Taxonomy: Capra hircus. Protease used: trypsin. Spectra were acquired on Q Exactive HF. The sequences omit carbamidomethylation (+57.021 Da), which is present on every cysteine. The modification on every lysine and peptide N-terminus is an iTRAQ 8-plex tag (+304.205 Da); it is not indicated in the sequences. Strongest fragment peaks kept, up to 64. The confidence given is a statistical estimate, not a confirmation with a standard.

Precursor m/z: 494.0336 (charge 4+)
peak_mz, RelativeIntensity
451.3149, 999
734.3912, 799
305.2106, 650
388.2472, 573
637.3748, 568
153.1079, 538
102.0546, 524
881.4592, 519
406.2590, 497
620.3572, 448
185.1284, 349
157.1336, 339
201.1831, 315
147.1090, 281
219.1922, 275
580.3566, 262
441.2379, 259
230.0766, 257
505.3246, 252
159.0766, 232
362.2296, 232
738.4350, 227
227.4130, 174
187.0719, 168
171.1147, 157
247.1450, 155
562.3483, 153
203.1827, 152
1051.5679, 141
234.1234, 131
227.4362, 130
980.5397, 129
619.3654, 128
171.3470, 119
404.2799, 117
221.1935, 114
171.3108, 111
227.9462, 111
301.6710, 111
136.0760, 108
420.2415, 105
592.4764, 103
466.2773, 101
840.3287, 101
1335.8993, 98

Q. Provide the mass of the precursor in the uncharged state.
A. Neutral mass = 4 × (m/z − 1.00728) = 1972.105 Da.

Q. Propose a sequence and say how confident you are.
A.
#1 TVDNFVALATGEK (confidence 99%)

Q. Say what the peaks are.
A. [(451.3149, "y1"), (580.3566, "y2"), (637.3748, "y3"), (738.4350, "y4"), (406.2590, "b1"), (505.3246, "b2"), (620.3572, "b3"), (734.3912, "b4"), (881.4592, "b5"), (980.5397, "b6"), (1051.5679, "b7"), (562.3483, "y2-H2O"), (619.3654, "y3-H2O"), (157.1336, "internal-AL-CO"), (159.0766, "internal-TG"), (185.1284, "internal-AL"), (187.0719, "internal-GE"), (230.0766, "internal-DN"), (102.0546, "Imm-E"), (305.2106, "intact tag")]

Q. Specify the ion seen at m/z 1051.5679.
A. m/z 1051.5679 = b7; the first 7 residues (TVDNFVA), charge 1+.

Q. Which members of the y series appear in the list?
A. y1, y2, y3 and y4.